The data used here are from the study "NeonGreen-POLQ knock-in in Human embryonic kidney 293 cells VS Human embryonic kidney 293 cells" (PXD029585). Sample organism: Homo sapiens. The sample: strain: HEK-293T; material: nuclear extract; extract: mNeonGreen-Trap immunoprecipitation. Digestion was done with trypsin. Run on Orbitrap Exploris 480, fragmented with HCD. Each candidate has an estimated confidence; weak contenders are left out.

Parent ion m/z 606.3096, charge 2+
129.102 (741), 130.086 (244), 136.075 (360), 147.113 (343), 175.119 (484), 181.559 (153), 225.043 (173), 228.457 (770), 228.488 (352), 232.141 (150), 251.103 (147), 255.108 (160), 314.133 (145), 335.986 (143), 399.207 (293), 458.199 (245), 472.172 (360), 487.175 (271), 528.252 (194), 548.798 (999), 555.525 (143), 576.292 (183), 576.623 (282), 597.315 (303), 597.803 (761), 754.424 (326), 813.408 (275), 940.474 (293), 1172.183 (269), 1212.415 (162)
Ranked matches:
#1 DRADLLEHSR (prob. 99%)
Mods: none
Formula: C49H82N18O18
Calculated mass: 1210.6054 Da
Precursor mass error: -0.7 ppm
Intensity explained: 41%
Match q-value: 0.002
From protein: Zinc finger protein 64 (ZFP64, Q9NTW7)
Residues: 478-487
Protein's organism: Homo sapiens
Precursor neutral mass: 1210.605 Da
Identified fragments:
129.102 (741) = unassigned, 130.086 (244) = unassigned, 136.075 (360) = unassigned, 147.113 (343) = unassigned, 175.119 (484) = y1, 181.559 (153) = unassigned, 225.043 (173) = unassigned, 228.457 (770) = unassigned, 228.488 (352) = unassigned, 232.141 (150) = unassigned, 251.103 (147) = unassigned, 255.108 (160) = b2-NH3, 314.133 (145) = unassigned, 335.986 (143) = unassigned, 399.207 (293) = y3, 458.199 (245) = b4, 472.172 (360) = unassigned, 487.175 (271) = unassigned, 528.252 (194) = y4, 548.798 (999) = y9 2+, 555.525 (143) = unassigned, 576.292 (183) = unassigned, 576.623 (282) = unassigned, 597.315 (303) = unassigned, 597.803 (761) = p-NH3 2+, 754.424 (326) = y6, 813.408 (275) = b7, 940.474 (293) = y8, 1172.183 (269) = unassigned, 1212.415 (162) = unassigned